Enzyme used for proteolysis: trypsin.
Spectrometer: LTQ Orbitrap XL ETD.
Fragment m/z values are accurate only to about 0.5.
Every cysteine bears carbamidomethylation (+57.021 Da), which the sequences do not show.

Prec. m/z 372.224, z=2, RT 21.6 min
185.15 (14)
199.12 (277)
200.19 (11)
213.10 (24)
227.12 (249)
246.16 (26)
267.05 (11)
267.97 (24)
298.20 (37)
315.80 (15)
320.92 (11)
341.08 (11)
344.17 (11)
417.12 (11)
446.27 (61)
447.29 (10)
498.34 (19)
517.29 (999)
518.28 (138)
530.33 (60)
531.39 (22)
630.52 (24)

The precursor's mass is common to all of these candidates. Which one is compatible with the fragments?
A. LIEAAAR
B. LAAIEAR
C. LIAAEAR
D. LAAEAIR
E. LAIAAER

C
The b and y ion matches total 6 for A, 5 for B, 8 for C, 3 for D and 5 for E.

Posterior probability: 98%
Matched peaks:
246.16,y2
446.27,y4
517.29,y5
630.52,y6
227.12,b2
298.20,b3
498.34,b5
199.12,a2
447.29,y4 isotope
518.28,y5 isotope